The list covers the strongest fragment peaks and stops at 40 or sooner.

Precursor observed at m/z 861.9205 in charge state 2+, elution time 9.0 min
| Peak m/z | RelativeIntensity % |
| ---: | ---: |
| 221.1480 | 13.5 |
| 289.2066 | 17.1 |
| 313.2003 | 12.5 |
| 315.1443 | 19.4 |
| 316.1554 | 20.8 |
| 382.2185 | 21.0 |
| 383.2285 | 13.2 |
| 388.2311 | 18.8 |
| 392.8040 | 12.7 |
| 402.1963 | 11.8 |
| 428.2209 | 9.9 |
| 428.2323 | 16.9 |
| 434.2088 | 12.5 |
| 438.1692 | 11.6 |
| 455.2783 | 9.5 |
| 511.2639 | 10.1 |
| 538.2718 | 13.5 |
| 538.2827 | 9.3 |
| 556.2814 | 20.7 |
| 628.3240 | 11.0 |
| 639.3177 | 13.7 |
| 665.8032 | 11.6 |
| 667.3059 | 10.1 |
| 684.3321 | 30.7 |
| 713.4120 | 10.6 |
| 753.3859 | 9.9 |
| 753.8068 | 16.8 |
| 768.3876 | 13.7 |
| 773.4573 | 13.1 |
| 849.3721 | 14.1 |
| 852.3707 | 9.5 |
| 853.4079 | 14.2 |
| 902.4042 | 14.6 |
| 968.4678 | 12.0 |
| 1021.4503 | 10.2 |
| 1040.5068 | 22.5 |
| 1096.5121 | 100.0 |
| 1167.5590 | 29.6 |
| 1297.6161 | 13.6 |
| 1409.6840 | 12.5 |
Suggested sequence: [Carbamidomethyl]-ADALQAGASQFETSAAK
Confidence: very low, 35%
Observed mass: 1721.826 Da
Annotation:
753.3859 y7+
968.4678 y9+
1096.5121 y11+
1167.5590 y12+
428.2209 b4+
556.2814 b5+
684.3321 b7+
639.3177 y13-H2O++
538.2718 b5-H2O+
667.3059 b7-NH3+
853.4079 precursor-NH3++

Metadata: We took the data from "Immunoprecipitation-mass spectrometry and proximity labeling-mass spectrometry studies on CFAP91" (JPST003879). The sample comes from Mus musculus. The sample: method: nanoLC-MS/MS, timsTOF Pro. Digestion of the proteins employed trypsin.